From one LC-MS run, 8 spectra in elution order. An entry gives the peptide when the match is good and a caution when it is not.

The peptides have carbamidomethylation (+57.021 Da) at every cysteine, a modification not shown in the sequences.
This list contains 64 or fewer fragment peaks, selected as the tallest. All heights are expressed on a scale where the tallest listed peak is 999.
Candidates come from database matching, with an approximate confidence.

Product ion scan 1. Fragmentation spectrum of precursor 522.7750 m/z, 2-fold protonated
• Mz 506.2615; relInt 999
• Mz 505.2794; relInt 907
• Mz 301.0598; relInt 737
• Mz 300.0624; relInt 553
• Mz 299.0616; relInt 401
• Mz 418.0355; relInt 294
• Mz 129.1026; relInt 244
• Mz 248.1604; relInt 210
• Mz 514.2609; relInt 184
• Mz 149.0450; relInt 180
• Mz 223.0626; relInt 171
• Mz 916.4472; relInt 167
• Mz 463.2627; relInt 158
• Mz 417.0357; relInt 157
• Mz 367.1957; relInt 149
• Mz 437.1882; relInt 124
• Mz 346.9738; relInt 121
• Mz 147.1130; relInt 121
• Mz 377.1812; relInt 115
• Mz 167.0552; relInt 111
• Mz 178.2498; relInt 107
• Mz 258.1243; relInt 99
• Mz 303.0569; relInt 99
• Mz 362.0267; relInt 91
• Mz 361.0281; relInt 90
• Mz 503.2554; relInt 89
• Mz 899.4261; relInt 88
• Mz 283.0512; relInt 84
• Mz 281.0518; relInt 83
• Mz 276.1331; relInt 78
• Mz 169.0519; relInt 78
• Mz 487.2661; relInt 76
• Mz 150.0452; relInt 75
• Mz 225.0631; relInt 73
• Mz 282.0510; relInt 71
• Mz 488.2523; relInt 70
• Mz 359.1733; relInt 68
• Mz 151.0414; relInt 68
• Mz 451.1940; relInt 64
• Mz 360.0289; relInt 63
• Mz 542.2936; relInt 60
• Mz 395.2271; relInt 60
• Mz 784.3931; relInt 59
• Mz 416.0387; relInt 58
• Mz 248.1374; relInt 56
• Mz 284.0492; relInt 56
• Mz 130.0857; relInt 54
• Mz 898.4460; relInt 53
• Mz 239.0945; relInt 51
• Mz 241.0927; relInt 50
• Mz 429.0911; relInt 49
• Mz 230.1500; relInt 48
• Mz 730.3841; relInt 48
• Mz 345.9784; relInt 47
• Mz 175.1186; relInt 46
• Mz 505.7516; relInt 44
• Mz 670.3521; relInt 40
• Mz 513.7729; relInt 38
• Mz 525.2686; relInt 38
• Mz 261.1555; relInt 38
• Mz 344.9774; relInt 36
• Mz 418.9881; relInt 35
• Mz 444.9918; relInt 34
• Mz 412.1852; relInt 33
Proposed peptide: KGENIGANNK
Assignment confidence: 90%
Organism: Moorella thermoacetica
Peak assignments:
129.1026,y1-H2O+
130.0857,y1-NH3+
147.1130,y1+
261.1555,y2+
412.1852,b4-NH3+
503.2554,y5+
513.7729,precursor-H2O++
514.2609,precursor-NH3++
525.2686,b5-NH3+
542.2936,b5+
670.3521,b7+
730.3841,y7+
784.3931,b8+
898.4460,b9+
899.4261,y9-NH3+
916.4472,y9+

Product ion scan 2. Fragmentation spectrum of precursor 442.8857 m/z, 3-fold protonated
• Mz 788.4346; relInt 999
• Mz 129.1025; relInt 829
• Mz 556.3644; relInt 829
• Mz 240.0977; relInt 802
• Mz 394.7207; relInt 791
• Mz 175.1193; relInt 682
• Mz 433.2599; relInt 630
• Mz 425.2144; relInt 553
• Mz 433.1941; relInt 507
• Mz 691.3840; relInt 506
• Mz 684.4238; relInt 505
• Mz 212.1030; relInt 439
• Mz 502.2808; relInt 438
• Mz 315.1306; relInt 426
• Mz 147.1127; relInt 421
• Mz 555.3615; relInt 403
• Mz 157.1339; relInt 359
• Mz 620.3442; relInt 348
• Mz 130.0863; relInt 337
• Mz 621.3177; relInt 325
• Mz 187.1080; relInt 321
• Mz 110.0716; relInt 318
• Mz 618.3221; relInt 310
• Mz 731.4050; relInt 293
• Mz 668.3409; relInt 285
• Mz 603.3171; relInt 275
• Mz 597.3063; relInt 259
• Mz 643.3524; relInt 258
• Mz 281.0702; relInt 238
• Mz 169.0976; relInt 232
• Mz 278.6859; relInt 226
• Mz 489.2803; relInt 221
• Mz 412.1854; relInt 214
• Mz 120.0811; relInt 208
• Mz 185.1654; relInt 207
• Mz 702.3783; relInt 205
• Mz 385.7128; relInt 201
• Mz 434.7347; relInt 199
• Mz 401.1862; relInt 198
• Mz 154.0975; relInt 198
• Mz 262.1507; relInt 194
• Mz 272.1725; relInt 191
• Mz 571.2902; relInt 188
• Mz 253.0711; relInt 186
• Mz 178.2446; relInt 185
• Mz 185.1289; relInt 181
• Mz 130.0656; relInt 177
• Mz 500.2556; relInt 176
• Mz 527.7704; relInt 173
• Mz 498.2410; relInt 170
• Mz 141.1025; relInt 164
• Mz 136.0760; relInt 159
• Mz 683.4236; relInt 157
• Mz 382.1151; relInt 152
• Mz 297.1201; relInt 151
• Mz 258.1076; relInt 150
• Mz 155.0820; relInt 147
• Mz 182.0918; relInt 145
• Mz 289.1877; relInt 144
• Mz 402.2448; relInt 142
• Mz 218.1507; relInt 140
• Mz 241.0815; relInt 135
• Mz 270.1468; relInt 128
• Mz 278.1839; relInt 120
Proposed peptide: NGTADHLENISR
Assignment confidence: 90%
Peak assignments:
110.0716,Imm-H
175.1193,y1+
262.1507,y2+
434.7347,y7++
489.2803,y4+
527.7704,y9++
618.3221,y5+
731.4050,y6+

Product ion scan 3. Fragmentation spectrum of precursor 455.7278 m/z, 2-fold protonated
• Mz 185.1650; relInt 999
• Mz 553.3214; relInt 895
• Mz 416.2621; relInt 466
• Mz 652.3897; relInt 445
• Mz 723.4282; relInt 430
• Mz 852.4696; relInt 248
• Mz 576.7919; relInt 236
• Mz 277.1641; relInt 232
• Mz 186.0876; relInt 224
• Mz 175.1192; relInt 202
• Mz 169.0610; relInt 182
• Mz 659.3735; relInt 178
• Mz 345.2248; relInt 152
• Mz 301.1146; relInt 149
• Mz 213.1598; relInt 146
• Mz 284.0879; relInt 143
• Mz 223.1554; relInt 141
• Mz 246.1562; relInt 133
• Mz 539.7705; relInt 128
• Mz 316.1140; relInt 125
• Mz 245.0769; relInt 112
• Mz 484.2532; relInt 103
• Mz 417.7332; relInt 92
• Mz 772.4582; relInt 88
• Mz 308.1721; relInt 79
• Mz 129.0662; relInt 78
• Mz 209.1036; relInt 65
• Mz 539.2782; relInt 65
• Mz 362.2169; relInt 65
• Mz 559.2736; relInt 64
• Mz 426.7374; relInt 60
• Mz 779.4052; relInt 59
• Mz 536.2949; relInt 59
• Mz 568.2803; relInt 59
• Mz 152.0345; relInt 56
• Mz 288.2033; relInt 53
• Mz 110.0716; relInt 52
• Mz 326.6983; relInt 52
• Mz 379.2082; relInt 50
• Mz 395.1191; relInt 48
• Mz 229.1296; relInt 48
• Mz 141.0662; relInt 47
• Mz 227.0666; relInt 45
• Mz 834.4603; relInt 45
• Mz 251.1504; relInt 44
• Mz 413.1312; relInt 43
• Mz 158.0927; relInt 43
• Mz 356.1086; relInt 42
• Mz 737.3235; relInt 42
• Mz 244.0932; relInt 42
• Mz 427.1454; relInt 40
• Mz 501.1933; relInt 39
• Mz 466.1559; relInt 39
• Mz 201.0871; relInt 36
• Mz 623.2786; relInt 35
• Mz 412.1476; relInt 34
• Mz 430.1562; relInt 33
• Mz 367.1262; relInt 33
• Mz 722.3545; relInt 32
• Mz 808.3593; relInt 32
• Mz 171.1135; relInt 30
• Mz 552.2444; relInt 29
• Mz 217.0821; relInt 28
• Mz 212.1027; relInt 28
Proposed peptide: MGAEIYAR
Assignment confidence: 50%
Other candidates: other, probability 50%
Peak assignments:
158.0927,y1-NH3+
175.1192,y1+
229.1296,y2-NH3+
246.1562,y2+
779.4052,y7+

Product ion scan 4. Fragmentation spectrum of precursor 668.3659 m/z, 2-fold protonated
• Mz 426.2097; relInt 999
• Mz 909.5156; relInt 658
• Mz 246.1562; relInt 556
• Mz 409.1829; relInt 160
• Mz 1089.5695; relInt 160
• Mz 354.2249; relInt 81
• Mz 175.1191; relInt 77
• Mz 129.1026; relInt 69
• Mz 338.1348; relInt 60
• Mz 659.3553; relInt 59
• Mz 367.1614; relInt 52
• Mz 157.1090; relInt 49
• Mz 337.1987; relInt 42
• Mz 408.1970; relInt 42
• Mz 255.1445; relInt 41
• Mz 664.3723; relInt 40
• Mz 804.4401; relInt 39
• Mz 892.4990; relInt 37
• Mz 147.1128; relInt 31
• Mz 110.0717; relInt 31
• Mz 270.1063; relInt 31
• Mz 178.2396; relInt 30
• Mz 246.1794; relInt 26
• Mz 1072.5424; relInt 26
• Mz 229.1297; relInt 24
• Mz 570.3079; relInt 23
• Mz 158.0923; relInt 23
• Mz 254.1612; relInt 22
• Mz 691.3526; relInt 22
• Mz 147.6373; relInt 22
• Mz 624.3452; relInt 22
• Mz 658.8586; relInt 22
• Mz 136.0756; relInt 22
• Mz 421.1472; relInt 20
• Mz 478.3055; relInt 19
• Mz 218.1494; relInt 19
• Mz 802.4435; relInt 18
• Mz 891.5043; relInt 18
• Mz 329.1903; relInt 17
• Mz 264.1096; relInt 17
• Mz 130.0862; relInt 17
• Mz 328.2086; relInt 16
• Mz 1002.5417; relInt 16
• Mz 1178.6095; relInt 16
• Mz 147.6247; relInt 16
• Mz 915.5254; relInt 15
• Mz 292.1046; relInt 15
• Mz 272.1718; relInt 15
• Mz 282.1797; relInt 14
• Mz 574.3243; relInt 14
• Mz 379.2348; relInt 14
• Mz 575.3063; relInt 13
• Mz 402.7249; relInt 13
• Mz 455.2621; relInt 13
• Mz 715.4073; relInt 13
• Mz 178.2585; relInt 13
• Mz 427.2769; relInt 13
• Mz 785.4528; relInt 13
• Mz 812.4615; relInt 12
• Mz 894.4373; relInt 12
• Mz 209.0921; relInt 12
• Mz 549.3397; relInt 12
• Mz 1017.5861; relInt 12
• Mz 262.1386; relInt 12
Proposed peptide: RPGDPPALVADAR picked at isotope +1
Assignment confidence: 99%
Peak assignments:
157.1090,y1-H2O+
158.0923,y1-NH3+
175.1191,y1+
229.1297,y2-NH3+
246.1562,y2+
254.1612,b2+
270.1063,int. PGD
282.1797,int. PAL
367.1614,int. PGDP
379.2348,int. PPAL
402.7249,b8++
408.1970,b4-H2O+
409.1829,b4-NH3+
426.2097,b4+
455.2621,y9++
478.3055,int. PPALV
549.3397,int. PPALVA
658.8586,precursor-H2O++
659.3553,precursor-NH3++
691.3526,b7+
715.4073,y7+
804.4401,b8+
812.4615,y8+
891.5043,y9-H2O+
909.5156,y9+
1072.5424,b11-NH3+
1089.5695,b11+
1178.6095,y12+

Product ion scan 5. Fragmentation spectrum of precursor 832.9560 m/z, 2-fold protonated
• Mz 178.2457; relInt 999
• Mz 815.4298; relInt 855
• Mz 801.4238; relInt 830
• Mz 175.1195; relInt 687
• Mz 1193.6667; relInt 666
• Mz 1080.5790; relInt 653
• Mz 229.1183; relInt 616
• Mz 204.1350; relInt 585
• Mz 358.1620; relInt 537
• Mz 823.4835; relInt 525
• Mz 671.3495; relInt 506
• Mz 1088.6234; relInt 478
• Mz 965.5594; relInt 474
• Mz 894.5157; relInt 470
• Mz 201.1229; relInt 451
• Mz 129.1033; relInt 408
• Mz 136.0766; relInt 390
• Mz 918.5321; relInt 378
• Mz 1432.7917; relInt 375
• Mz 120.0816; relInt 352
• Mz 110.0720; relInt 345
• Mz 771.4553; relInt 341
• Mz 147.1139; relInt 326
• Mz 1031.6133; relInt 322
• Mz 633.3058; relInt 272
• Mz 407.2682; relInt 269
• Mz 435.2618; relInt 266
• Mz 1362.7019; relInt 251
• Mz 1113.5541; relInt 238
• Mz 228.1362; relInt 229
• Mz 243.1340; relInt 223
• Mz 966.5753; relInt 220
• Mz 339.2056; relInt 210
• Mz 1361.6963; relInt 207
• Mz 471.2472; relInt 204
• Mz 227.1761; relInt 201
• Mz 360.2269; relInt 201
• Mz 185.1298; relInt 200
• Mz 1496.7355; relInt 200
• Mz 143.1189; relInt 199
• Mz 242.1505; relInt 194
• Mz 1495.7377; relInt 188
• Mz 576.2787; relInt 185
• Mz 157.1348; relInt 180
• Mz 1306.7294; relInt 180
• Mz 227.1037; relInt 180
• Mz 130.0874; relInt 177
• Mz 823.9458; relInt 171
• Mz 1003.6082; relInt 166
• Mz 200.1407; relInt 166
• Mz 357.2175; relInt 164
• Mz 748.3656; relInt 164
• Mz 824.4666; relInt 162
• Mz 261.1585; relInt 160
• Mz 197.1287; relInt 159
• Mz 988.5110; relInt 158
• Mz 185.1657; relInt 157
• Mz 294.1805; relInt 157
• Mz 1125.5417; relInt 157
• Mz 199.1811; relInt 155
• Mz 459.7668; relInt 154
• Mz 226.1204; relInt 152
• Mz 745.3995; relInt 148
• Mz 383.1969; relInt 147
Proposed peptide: VEEILDAAGVELLHR picked at isotope +1
Assignment confidence: 99%
Organism: Moorella thermoacetica
Peak assignments:
110.0720,Imm-H
175.1195,y1+
201.1229,a2+
228.1362,int. AGV
229.1183,b2+
358.1620,b3+
471.2472,b4+
745.3995,b14++
823.4835,y7+
823.9458,precursor-NH3++
894.5157,y8+
965.5594,y9+
1080.5790,y10+
1193.6667,y11+

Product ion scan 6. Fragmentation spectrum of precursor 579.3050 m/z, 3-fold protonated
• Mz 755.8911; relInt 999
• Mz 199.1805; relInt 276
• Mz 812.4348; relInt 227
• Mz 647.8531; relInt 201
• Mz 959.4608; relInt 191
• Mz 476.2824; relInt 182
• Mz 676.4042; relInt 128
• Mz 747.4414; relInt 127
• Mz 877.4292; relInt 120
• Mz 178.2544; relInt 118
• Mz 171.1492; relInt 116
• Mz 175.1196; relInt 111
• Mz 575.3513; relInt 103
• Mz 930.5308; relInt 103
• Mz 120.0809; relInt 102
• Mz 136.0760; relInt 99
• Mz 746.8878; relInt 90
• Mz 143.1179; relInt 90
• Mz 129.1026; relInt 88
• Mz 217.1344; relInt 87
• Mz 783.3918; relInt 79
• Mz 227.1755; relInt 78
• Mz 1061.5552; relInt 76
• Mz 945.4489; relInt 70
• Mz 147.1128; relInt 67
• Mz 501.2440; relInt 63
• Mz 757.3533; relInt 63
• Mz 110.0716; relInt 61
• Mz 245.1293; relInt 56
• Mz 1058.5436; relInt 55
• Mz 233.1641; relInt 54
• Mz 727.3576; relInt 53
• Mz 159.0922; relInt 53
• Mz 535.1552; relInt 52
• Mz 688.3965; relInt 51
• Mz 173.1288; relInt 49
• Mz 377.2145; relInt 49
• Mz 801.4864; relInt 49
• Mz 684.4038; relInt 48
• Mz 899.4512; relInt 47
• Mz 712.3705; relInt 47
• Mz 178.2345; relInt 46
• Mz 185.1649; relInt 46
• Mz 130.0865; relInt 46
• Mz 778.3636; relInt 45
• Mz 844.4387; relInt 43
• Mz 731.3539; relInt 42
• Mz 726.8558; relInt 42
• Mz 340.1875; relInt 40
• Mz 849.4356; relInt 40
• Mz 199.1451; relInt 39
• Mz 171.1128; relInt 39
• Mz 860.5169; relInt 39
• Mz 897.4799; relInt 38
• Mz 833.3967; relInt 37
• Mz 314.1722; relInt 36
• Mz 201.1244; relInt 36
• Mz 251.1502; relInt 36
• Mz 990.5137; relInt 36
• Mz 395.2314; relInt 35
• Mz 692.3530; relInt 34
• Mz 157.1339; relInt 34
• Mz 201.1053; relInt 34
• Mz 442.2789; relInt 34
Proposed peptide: AVLASSGSELVELPGLR plus a potassium ion in place of a proton (+37.956 Da), site not determined
Assignment confidence: 30%
Other candidates: other, probability 70%
Peak assignments:
143.1179,a2+
171.1128,b2+
175.1196,y1+
442.2789,y4+
684.4038,y6+
726.8558,y14++
727.3576,y14++ iso1
783.3918,y15++

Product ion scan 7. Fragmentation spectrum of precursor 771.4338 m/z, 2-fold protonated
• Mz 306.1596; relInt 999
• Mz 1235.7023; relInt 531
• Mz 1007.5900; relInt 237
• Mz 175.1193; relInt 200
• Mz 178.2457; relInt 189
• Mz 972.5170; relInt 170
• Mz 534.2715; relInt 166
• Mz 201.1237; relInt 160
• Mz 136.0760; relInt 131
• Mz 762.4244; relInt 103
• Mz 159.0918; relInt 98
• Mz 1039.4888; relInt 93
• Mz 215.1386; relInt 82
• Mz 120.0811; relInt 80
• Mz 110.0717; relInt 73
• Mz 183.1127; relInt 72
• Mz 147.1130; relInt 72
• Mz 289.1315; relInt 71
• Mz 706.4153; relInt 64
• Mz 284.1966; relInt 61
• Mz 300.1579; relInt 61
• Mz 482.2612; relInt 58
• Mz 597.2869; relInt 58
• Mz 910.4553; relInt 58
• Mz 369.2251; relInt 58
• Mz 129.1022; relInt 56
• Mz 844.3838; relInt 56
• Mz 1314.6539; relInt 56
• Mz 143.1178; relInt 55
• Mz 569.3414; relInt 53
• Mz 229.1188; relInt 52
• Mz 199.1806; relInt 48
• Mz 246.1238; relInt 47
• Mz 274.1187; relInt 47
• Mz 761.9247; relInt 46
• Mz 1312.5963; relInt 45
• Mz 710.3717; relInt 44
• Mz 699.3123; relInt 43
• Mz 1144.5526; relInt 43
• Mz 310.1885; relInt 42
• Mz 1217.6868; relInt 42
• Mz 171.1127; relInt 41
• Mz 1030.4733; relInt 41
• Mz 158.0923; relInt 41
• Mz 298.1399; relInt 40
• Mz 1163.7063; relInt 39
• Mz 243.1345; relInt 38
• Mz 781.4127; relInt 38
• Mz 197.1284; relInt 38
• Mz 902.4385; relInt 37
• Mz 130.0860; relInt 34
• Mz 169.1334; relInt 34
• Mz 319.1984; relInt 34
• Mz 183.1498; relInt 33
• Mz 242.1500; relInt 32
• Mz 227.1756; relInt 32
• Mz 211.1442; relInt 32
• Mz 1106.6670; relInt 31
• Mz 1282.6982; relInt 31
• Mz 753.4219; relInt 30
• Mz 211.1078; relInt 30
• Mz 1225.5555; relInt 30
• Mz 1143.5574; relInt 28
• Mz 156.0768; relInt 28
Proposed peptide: ELGLRPLLDLDMR picked at isotope +1
Assignment confidence: 99%
Peak assignments:
143.1178,int. LG-CO
158.0923,y1-NH3+
171.1127,int. LG
175.1193,y1+
183.1498,int. PL-CO
199.1806,int. LL-CO
201.1237,int. LD-CO
211.1442,int. PL
215.1386,a2+
227.1756,int. LL
229.1188,int. LD
243.1345,b2+
284.1966,int. LGL
289.1315,y2-NH3+
300.1579,b3+
306.1596,y2+
534.2715,y4+
569.3414,b5+
706.4153,y12++
761.9247,precursor-H2O++
762.4244,precursor-NH3++
972.5170,y8+
1007.5900,b9+
1217.6868,b11-H2O+
1235.7023,b11+

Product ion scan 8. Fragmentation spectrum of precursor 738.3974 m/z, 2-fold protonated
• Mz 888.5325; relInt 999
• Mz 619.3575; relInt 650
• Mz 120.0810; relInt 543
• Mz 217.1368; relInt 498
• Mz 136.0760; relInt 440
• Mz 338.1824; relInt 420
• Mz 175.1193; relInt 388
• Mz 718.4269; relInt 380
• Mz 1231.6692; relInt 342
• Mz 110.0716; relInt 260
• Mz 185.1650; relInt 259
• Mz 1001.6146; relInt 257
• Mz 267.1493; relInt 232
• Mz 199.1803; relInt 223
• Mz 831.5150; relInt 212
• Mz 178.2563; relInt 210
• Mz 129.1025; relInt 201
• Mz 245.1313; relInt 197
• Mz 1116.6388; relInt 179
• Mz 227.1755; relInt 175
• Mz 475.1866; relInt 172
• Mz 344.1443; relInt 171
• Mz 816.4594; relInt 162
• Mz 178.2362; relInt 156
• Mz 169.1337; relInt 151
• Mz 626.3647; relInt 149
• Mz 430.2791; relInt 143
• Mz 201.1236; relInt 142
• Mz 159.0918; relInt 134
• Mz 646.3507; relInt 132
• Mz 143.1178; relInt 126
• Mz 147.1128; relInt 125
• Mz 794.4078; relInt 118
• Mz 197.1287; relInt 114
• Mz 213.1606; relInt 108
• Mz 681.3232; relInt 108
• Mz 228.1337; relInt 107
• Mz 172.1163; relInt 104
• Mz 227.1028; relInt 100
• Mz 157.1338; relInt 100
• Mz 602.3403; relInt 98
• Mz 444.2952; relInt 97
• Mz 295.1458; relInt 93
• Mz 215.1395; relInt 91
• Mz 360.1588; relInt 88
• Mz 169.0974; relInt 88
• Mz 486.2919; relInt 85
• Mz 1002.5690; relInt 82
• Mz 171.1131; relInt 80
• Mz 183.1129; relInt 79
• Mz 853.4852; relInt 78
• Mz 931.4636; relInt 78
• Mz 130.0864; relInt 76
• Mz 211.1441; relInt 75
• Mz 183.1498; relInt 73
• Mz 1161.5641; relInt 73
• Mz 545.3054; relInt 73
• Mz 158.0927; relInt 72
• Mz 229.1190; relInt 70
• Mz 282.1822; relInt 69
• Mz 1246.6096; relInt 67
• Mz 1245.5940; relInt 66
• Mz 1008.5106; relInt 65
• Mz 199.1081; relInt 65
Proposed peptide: MLDDLGLVPALYR
Assignment confidence: 99%
Peak assignments:
136.0760,Imm-Y
143.1178,int. LG-CO
158.0927,y1-NH3+
169.0974,int. PA
169.1337,int. VP-CO
171.1131,int. LG
175.1193,y1+
185.1650,int. LV-CO
197.1287,int. VP
201.1236,int. LD-CO
213.1606,int. LV
217.1368,a2+
229.1190,int. LD
245.1313,b2+
282.1822,int. PAL
338.1824,y2+
344.1443,int. LDD
360.1588,b3+
475.1866,b4+
619.3575,y5+
718.4269,y6+
831.5150,y7+
888.5325,y8+
1001.6146,y9+
1116.6388,y10+
1231.6692,y11+

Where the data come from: Derived from Moorella thermoacetica ATCC 39073. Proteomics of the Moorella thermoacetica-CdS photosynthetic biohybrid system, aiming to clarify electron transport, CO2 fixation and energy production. Digested with trypsin. Fragment spectra were generated by HCD and measured on Orbitrap Fusion Lumos.